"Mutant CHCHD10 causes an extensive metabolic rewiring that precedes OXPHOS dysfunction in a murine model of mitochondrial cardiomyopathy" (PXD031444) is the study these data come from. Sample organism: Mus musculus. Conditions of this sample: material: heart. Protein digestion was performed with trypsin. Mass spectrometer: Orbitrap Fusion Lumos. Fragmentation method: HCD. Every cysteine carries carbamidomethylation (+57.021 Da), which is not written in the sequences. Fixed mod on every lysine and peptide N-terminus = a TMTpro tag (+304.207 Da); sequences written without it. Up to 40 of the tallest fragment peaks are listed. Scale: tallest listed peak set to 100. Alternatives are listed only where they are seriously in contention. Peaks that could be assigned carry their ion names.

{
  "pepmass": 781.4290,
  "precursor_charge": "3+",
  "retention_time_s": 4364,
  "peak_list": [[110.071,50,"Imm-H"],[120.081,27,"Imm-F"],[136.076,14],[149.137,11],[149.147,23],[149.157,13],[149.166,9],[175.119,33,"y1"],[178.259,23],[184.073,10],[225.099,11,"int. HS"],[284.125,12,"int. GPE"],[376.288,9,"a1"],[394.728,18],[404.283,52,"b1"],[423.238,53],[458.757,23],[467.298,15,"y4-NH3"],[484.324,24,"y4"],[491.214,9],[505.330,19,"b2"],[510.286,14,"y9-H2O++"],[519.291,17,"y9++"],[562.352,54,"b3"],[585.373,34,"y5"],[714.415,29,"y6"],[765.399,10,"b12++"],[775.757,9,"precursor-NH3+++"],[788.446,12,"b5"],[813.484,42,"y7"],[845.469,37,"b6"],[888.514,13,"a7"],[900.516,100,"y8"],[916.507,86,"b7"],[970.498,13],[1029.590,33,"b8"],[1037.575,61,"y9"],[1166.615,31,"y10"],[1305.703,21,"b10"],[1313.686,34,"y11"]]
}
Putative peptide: VTGPEGALFEHSVETPLVR
ID confidence: high
Other candidates: nothing close
Mods: only the fixed ones
Molecular formula: C99[13C]7H169N25[15N]2O32
Share of listed intensity explained: 80%
Backbone bonds with an ion: 15 of 18
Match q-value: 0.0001
Protein match: Gamma-sarcoglycan (Sgcg, P82348)
Residues: 167-185
Order taken from the database: P4-E5, P16-V18